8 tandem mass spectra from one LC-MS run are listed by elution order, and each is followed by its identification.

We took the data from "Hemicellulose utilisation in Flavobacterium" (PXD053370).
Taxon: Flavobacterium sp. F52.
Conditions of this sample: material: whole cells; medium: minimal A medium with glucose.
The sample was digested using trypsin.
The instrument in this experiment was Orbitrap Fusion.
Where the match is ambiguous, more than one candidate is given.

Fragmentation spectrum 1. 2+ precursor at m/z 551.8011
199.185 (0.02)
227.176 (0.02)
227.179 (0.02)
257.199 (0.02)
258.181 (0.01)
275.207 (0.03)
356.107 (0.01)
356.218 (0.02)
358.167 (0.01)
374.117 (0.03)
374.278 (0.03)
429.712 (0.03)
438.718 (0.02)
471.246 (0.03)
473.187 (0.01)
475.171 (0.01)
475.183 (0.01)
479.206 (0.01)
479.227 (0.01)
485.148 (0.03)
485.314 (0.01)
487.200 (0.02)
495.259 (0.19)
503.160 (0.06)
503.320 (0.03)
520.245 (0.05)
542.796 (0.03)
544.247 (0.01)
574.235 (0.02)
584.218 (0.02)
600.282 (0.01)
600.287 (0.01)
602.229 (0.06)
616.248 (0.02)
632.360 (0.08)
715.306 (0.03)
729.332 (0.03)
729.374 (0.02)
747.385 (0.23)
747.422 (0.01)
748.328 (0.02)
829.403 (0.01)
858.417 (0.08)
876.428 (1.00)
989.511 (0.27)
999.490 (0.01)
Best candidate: IIEDEEVKK [99%]
Molecular formula: C48H83N11O18 | Calculated monoisotopic mass: 1101.5918 Da | Order not shown by the fragments: none
Matched peaks: y2 +KK = 275.207, y3 +V = 374.278, y4 +E = 503.320, y5 +E = 632.360, y6 +D = 747.385, y7 +E = 876.428, y7^2+ = 438.718, y8 +I = 989.511, y8^2+ = 495.259, b2 +II = 227.176, b3 +E = 356.218, b4 +D = 471.246, b5 +E = 600.287, b6 +E = 729.332, y2-H2O = 257.199, y2-NH3 = 258.181, y4-H2O = 485.314, y6-H2O = 729.374, y7-H2O = 858.417, y7-H2O^2+ = 429.712, p-H2O^2+ = 542.796, internal EDE-H2O = 356.107, internal EDE = 374.117, internal DEEV = 473.187, internal IEDE = 487.200, internal EDEE = 503.160

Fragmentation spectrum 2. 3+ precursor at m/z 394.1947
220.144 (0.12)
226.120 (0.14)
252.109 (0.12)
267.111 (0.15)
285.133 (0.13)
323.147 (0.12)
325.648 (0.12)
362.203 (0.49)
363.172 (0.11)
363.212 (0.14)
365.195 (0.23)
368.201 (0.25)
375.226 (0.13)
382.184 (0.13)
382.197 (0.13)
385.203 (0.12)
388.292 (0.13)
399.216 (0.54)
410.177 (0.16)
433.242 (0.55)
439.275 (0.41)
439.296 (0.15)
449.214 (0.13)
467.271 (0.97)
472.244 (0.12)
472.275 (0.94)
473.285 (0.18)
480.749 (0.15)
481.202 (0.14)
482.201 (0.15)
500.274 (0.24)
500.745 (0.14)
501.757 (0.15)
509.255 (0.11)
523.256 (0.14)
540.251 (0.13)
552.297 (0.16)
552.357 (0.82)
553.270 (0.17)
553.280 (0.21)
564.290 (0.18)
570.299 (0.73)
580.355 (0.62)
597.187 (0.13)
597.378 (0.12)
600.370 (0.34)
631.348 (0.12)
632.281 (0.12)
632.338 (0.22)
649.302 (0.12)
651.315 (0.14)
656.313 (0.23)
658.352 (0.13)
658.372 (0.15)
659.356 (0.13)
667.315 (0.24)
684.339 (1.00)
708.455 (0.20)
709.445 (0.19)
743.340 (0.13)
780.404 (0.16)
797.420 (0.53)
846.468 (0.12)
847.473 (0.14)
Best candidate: YGYLNHASQK [99%]
Molecular formula: C53H77N15O16 | Calculated monoisotopic mass: 1179.5673 Da | Order not shown by the fragments: S8-K10
Matched peaks: y3 +SQK = 362.203, y4 +A = 433.242, y5 +H = 570.299, y6 +N = 684.339, y7 +L = 797.420, y7^2+ = 399.216, y8^2+ +Y = 480.749, y9^2+ +G = 509.255, y5-H2O = 552.297, y5-NH3 = 553.270, y6-NH3 = 667.315, y7-NH3 = 780.404, y8-NH3^2+ = 472.244, y9-NH3^2+ = 500.745, internal NHA = 323.147, internal LNH = 365.195, internal NHAS = 410.177
Apparently also in the isolation window: GRPGVIKPIDK/3 at m/z 393.91, with b4 = 368.201, y3 = 375.226, b5 = 467.271, y4 = 472.275, b6 = 580.355, y5 = 600.370, b7 = 708.455

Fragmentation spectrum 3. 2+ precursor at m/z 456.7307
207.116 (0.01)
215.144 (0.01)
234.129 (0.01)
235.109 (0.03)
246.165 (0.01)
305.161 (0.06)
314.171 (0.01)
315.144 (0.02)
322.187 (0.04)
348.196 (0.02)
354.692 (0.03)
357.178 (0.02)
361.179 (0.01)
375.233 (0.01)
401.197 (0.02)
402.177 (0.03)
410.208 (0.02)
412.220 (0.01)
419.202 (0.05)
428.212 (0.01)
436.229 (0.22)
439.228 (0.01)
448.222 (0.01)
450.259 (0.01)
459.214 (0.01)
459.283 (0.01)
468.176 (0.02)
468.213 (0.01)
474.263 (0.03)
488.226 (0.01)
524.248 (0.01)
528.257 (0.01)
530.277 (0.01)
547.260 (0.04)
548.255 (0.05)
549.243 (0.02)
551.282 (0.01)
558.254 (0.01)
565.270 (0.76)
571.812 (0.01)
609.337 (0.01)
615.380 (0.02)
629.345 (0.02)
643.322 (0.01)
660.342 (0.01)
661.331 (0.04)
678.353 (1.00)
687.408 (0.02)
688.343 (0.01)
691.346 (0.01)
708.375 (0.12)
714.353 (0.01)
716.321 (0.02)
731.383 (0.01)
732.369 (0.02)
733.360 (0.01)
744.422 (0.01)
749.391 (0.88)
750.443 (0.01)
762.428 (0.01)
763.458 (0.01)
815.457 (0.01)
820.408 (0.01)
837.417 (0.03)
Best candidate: YAIENFR [99%]
Molecular formula: C42H61N11O12 | Calculated monoisotopic mass: 911.4501 Da | Order not shown by the fragments: F6-R7
Matched peaks: y2 +FR = 322.187, y3 +N = 436.229, y4 +E = 565.270, y5 +I = 678.353, y6 +A = 749.391, b2 +YA = 235.109, b3 +I = 348.196, y2-NH3 = 305.161, y3-NH3 = 419.202, y4-H2O = 547.260, y5-H2O = 660.342, y5-NH3 = 661.331, y6-H2O = 731.383, y6-NH3 = 732.369, a2 = 207.116, p-NH3^2+ = 448.222, internal AIE = 314.171, internal IEN = 357.178, internal AIEN = 428.212

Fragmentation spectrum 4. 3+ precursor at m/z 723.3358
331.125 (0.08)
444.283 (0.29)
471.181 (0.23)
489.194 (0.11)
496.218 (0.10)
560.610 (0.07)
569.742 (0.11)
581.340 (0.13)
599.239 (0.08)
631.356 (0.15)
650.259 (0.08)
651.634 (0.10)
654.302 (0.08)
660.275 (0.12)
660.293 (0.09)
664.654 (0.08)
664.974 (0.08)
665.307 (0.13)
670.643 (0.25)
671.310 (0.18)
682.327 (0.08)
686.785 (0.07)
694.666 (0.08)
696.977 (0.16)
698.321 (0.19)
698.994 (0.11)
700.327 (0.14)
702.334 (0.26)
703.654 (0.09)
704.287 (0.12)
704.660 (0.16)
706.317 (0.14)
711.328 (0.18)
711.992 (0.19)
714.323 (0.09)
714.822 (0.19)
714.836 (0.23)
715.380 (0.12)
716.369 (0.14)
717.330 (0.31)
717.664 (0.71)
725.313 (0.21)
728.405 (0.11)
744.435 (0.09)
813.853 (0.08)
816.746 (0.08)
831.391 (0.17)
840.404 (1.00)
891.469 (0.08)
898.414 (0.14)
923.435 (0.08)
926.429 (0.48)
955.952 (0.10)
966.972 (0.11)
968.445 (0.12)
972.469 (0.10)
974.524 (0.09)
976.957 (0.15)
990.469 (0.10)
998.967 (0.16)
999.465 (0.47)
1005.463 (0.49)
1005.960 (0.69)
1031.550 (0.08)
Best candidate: GTGTGDPGYKFDDEFHPSLK [90%]
Molecular formula: C97H138N24O33 | Calculated monoisotopic mass: 2166.9858 Da | Order not shown by the fragments: G1-T2, G5-D6, P7-D12, D13-E14, P17-K20
Matched peaks: y4 = 444.283, y5 +H = 581.340, y6 +F = 728.405, y8 +DE = 972.469, y14^2+ = 840.404, y16^2+ +GD = 926.429, y17^2+ +T = 976.957, y17^3+ = 651.634, y18^2+ +G = 1005.463, y18^3+ = 670.643, b6 = 489.194, y14-H2O^2+ = 831.391, y17-NH3^2+ = 968.445, b6-H2O = 471.181, p-H2O^3+ = 717.330, p-NH3^3+ = 717.664, internal GTGD = 331.125, y18^2+ isotope = 1005.960
Apparently also in the isolation window: ATSFTHAM(+15.99)QM(+15.99)GTEIFHSLK/3 at m/z 723.67, with y5 = 631.356, y6 = 744.435, y8 = 974.524, y9 = 1031.550

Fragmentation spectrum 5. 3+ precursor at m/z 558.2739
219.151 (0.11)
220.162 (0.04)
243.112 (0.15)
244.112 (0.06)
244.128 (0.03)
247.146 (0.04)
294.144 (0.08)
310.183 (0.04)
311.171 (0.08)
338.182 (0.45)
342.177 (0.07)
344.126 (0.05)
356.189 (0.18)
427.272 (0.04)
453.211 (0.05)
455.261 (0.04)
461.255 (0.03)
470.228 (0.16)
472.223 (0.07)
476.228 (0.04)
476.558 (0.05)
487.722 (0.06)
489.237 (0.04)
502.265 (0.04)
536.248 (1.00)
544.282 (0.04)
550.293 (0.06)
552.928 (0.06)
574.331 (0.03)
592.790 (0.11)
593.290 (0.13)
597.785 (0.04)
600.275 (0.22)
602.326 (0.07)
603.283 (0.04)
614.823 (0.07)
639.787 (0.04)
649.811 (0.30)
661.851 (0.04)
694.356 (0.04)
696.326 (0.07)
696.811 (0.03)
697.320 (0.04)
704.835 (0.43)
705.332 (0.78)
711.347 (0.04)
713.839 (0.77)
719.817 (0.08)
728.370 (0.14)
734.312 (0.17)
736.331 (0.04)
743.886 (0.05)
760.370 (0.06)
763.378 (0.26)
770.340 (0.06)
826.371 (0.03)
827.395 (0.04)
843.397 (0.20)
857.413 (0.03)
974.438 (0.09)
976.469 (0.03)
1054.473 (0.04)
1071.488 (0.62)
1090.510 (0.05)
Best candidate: FVQNIPMDKFDYR [99%]
Molecular formula: C77H113N19O21S | Calculated monoisotopic mass: 1671.8079 Da | Order not shown by the fragments: Y12-R13
Matched peaks: y2 +YR = 338.182, y3 +D = 453.211, y4 +F = 600.275, y5 +K = 728.370, y6 +D = 843.397, y7 +M = 974.438, y7^2+ = 487.722, y8 +P = 1071.488, y8^2+ = 536.248, y9^2+ +I = 592.790, y10^2+ +N = 649.811, y11^2+ +Q = 713.839, y11^3+ = 476.228, y12^2+ +V = 763.378, b2 +FV = 247.146, b5 +QNI = 602.326, y5-NH3 = 711.347, y6-NH3 = 826.371, y11-H2O^2+ = 704.835, y11-NH3^2+ = 705.332, b4-NH3 = 472.223, a2 = 219.151, a5 = 574.331, internal DK = 244.128, internal VQN = 342.177, internal PMD = 344.126, internal QNI = 356.189, internal VQNI = 455.261, internal PMDKFD = 734.312, y11^3+ isotope = 476.558, y9^2+ isotope = 593.290

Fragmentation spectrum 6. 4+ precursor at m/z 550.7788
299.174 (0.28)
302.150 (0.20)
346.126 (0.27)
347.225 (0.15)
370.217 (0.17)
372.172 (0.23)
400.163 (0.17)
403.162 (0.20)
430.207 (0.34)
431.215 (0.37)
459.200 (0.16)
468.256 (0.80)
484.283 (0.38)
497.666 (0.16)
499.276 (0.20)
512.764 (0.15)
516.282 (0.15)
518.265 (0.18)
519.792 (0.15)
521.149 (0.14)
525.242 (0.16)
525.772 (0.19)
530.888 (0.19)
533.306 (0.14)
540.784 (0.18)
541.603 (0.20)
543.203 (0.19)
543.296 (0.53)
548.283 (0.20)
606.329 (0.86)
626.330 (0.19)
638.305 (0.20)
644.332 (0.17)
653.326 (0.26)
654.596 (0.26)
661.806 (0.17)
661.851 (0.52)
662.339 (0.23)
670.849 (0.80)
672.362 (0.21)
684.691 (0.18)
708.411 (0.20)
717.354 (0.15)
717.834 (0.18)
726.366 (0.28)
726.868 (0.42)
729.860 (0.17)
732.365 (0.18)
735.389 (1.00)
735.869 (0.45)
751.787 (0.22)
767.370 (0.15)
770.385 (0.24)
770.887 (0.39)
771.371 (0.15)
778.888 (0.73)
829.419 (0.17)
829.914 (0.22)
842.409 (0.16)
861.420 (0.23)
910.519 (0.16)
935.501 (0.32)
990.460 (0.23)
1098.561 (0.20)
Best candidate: M(+15.99)GLQLTAEEIYSINHHSLK [90%]
Molecular formula: C96H154N26O31S | Calculated monoisotopic mass: 2199.0994 Da | Order not shown by the fragments: M1-T6, A7-E8, S12-I13, N14-H15, S17-K19
Matched peaks: y3 +SLK = 347.225, y4 +H = 484.283, y6 +NH = 735.389, y8 +SI = 935.501, y8^2+ = 468.256, y9 +Y = 1098.561, y10^2+ +I = 606.329, y11^2+ +E = 670.849, y13^2+ +AE = 770.887, y9-H2O^2+ = 540.784, y11-H2O^2+ = 661.851, y11-NH3^2+ = 662.339, y12-H2O^2+ = 726.366, y12-NH3^2+ = 726.868, b8-H2O = 842.409, internal EEI = 372.172

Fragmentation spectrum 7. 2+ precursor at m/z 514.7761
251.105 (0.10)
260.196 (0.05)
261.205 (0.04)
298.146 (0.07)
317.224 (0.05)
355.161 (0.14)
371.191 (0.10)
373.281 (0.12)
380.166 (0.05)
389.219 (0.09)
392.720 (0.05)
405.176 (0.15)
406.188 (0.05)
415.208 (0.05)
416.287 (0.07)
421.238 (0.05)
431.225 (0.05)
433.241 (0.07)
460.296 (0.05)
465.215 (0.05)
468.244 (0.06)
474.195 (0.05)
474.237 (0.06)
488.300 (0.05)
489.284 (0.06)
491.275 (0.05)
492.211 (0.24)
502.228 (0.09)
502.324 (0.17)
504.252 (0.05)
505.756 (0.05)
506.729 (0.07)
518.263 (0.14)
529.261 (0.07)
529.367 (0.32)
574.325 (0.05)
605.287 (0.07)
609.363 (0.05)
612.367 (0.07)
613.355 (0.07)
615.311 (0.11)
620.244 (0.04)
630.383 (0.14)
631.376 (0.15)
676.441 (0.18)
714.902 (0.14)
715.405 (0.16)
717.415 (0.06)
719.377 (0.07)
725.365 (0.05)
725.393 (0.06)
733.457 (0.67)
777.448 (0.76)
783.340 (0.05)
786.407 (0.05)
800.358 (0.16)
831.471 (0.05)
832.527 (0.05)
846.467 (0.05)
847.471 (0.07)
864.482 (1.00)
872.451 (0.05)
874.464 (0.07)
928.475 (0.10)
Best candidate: YSFQELIK with an M+1 precursor [90%]
Molecular formula: C49H74N10O14 | Calculated monoisotopic mass: 1026.5386 Da | Order not shown by the fragments: I7-K8
Matched peaks: y2 +IK = 260.196, y3 +L = 373.281, y4 +E = 502.324, y5 +Q = 630.383, y6 +F = 777.448, y7 +S = 864.482, b2 +YS = 251.105, y5-H2O = 612.367, y5-NH3 = 613.355, y7-H2O = 846.467, b3-H2O = 380.166, internal QEL = 371.191, internal FQE = 405.176, internal SFQE = 492.211, internal FQEL = 518.263, y7-H2O isotope = 847.471

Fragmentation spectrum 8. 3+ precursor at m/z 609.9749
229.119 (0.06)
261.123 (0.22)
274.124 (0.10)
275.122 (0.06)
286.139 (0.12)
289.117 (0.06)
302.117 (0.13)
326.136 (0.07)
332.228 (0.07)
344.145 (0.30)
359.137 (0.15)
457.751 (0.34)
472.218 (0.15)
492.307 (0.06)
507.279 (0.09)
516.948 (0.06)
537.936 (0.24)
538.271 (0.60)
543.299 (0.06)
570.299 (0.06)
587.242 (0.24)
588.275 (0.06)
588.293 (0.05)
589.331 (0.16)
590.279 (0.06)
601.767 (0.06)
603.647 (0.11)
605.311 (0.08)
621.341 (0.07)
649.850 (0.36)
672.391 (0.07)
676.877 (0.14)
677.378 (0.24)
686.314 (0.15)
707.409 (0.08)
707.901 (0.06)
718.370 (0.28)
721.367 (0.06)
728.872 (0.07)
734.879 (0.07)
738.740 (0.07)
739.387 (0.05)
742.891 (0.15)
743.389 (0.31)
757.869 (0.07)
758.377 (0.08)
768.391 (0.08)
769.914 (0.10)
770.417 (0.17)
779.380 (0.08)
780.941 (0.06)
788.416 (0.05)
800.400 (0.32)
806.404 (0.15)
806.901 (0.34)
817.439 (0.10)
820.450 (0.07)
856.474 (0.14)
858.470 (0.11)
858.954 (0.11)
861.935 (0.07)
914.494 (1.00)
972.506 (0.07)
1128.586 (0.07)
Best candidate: DLDWGIDVPVEGAEGKK [99%]
Molecular formula: C81H126N20O28 | Calculated monoisotopic mass: 1826.9050 Da | Order not shown by the fragments: D1-L2, G12-E14, G15-K17
Matched peaks: y3 +GKK = 332.228, y6 +GAE = 589.331, y7 +E = 718.370, y8 +V = 817.439, y9 +P = 914.494, y9^2+ = 457.751, y10^2+ +V = 507.279, y11 +D = 1128.586, y12^2+ +I = 621.341, y13^2+ +G = 649.850, y14^2+ +W = 742.891, y15^2+ +D = 800.400, b2 +DL = 229.119, b3 +D = 344.145, b5 +WG = 587.242, b3-H2O = 326.136, internal GID = 286.139, internal DWG = 359.137, internal LDWG = 472.218